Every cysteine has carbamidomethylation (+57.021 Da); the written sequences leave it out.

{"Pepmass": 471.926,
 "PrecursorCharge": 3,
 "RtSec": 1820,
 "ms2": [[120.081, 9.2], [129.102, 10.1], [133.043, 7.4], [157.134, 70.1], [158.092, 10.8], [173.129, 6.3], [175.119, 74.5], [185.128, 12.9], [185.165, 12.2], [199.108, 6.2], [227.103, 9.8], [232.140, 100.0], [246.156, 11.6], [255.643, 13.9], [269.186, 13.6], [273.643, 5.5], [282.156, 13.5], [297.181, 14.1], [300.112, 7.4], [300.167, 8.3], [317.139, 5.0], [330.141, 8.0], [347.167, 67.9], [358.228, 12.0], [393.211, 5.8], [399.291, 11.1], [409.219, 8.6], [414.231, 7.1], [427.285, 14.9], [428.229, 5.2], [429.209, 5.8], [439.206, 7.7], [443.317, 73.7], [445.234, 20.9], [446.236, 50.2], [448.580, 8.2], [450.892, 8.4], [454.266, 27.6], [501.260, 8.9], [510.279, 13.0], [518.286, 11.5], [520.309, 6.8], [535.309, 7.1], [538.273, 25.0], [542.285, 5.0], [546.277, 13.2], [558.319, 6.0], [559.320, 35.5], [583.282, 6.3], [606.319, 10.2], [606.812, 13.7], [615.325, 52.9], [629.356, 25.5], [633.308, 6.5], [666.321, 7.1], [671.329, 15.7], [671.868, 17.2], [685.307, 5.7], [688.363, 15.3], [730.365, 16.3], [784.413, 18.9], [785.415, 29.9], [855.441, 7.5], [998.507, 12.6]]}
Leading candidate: ALCRKPELVN(deam)GR
Confidence in the match: very strong
Mods: deamidation on N10
Monoisotopic mass: 1412.7558 Da
Intensity explained: 59%
Bond coverage: 11 of 11
Organism: Homo sapiens
Observed mass: 1412.756 Da
Order not fixed by the main ion series: none
Peak annotations: 133.043 is imm C(cam); 157.134 is a2; 158.092 is y1-NH3; 175.119 is y1; 185.128 is b2; 199.108 is internal PE-CO; 227.103 is internal PE; 232.140 is y2; 317.139 is internal CR; 330.141 is y3-NH3; 347.167 is y3; 393.211 is y7 2+; 428.229 is b7 2+; 429.209 is y4-NH3; 445.234 is internal CRK; 446.236 is y4; 501.260 is b4; 535.309 is y9 2+; 542.285 is internal CRKP; 558.319 is internal LCRK; 559.320 is y5; 606.319 is y10-H2O 2+; 606.812 is y10-NH3 2+; 615.325 is y10 2+; 629.356 is b5; 671.868 is y11 2+; 688.363 is y6; 785.415 is y7

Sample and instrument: The sample derives from Homo sapiens. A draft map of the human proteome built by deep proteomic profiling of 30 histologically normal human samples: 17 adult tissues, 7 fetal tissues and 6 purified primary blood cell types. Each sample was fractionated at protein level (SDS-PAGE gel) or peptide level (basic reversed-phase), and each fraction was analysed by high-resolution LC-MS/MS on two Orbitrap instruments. For digestion, trypsin was used. Fragmentation was carried out by HCD.